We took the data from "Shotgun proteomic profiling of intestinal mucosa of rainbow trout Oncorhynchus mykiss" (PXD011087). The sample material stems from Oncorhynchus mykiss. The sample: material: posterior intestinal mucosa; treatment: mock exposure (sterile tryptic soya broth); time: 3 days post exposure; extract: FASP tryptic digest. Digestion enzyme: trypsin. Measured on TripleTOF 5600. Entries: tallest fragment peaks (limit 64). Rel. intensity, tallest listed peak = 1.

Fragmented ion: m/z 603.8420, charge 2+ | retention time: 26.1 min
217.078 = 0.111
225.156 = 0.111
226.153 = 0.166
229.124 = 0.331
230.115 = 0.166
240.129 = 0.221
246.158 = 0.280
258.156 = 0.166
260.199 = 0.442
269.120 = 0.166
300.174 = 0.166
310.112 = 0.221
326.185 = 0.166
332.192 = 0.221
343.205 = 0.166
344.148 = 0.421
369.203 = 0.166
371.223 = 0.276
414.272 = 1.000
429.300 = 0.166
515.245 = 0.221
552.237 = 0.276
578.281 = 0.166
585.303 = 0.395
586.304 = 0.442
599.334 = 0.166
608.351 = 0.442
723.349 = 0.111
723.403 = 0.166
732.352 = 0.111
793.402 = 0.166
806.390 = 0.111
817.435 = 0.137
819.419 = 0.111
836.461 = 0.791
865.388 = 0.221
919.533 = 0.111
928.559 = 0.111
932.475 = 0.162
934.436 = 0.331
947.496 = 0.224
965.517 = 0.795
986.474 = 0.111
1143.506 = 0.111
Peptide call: LKELDGHPGIK, probability 90%
Chemical formula: C54H91N15O16
Monoisotopic mass: 1205.6768 Da
Precursor mass error: -6.1 ppm
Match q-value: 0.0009
Explained peaks:
217.078 = 0.111 <?>
225.156 = 0.111 <b2-NH3>
226.153 = 0.166 <?>
229.124 = 0.331 <?>
230.115 = 0.166 <?>
240.129 = 0.221 <?>
246.158 = 0.280 <?>
258.156 = 0.166 <?>
260.199 = 0.442 <y2>
269.120 = 0.166 <?>
300.174 = 0.166 <b5²⁺>
310.112 = 0.221 <?>
326.185 = 0.166 <?>
332.192 = 0.221 <?>
343.205 = 0.166 <?>
344.148 = 0.421 <?>
369.203 = 0.166 <?>
371.223 = 0.276 <b3>
414.272 = 1.000 <y4>
429.300 = 0.166 <?>
515.245 = 0.221 <?>
552.237 = 0.276 <?>
578.281 = 0.166 <?>
585.303 = 0.395 <?>
586.304 = 0.442 <?>
599.334 = 0.166 <b5>
608.351 = 0.442 <y6>
723.349 = 0.111 <?>
723.403 = 0.166 <?>
732.352 = 0.111 <?>
793.402 = 0.166 <?>
806.390 = 0.111 <?>
817.435 = 0.137 <?>
819.419 = 0.111 <?>
836.461 = 0.791 <y8>
865.388 = 0.221 <?>
919.533 = 0.111 <?>
928.559 = 0.111 <?>
932.475 = 0.162 <?>
934.436 = 0.331 <?>
947.496 = 0.224 <b9>
965.517 = 0.795 <y9>
986.474 = 0.111 <?>
1143.506 = 0.111 <?>